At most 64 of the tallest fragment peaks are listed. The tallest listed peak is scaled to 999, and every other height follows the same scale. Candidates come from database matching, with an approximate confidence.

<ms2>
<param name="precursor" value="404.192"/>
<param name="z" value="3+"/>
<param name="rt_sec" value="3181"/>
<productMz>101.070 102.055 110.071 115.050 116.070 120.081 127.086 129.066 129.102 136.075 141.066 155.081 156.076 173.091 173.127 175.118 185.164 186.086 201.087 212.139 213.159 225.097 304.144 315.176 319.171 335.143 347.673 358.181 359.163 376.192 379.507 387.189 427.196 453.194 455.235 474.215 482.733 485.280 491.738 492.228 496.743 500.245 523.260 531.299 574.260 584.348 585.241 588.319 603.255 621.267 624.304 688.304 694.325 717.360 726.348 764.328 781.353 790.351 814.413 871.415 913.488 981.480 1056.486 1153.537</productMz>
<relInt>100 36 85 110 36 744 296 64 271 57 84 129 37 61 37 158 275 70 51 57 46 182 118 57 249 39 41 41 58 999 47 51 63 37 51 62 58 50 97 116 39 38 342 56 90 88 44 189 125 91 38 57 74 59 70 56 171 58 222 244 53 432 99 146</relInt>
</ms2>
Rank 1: GPM[+15.9949]KSGNFGGSR (firm)
Modified residues: oxidation on M3
Elemental formula: C49H79N17O17S
Calculated monoisotopic mass: 1209.5561 Da
Share of listed intensity explained: 48%
Bond coverage: 9 of 11
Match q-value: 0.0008
From protein: Heterogeneous nuclear ribonucleoproteins A2/B1 (Hnrnpa2b1, O88569)
Residues: 314-325
Observed mass: 1209.554 Da
Order taken from the database: M3-K4, G10-S11
Assignments:
175.118	y1
319.171	y3
376.192	y4
523.260	y5
694.325	y7
781.353	y8
1056.486	y10
1153.537	y11
155.081	b2
574.260	b6
688.304	b7
358.181	y4-H2O
359.163	y4-NH3
764.328	y8-NH3
624.304	b7-CH4SO
127.086	a2
115.050	GG internal
120.081	F immonium

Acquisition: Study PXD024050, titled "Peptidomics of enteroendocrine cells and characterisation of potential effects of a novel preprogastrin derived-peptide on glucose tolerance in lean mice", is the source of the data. The biological source of the sample is Mus musculus. Peptidomics of mouse enteroendocrine cells (FACS-purified NeuroD1/YFP-positive cells), gastrointestinal tissue and primary intestinal culture supernatants to identify novel gut-derived peptides. Designs include regional comparison along the gut, basal versus forskolin/IBMX/glucose-stimulated secretion, and lean versus high fat diet-fed mice. Selected candidate peptides were then tested in vivo for effects on glucose tolerance. No protease was added before measurement. The instrument in this experiment was Q Exactive.